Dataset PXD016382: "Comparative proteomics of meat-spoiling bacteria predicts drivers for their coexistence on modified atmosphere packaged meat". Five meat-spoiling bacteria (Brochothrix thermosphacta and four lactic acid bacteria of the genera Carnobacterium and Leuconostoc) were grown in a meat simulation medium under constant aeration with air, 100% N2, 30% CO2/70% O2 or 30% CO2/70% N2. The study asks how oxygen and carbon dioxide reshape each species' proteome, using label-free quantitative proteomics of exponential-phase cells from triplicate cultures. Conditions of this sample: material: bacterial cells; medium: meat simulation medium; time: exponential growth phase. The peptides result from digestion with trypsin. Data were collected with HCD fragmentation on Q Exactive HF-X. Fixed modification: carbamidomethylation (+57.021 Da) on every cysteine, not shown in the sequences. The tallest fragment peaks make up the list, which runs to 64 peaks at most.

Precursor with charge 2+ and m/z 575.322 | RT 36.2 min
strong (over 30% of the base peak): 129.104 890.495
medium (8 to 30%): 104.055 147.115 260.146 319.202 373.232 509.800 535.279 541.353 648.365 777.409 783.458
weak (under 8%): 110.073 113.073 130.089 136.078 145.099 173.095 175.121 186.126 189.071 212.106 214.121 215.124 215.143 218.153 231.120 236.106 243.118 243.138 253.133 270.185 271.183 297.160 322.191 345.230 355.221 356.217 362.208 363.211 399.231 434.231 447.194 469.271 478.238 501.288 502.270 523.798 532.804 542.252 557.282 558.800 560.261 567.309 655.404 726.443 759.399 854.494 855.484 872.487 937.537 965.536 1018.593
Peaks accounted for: immonium M at 104.055, y_1-H2O at 129.104, y_1-NH3 at 130.089, int. TA-CO at 145.099, y_1 at 147.115, int. TA at 173.095, int. IT at 215.143, y_2 at 218.153, b_2-NH3 at 243.118, int. IE at 243.138, b_2 at 260.146, y_3 at 319.202, b_3-H2O at 355.221, b_3 at 373.232, y_4 at 434.231, y_9-NH3++ at 501.288, y_9++ at 509.800, y_5 at 535.279, y_6 at 648.365, y_7-H2O at 759.399, y_7 at 777.409, y_8-H2O at 872.487, y_8 at 890.495, y_9 at 1018.593
Interpretation: MKIEITDTAK - near certain, 99%
Chemical formula: C49H88N12O17S; Calculated mass: 1148.6111 Da; Intensity explained: 70%; Backbone bonds with an ion: 9 of 9; Observed mass: 1148.629 Da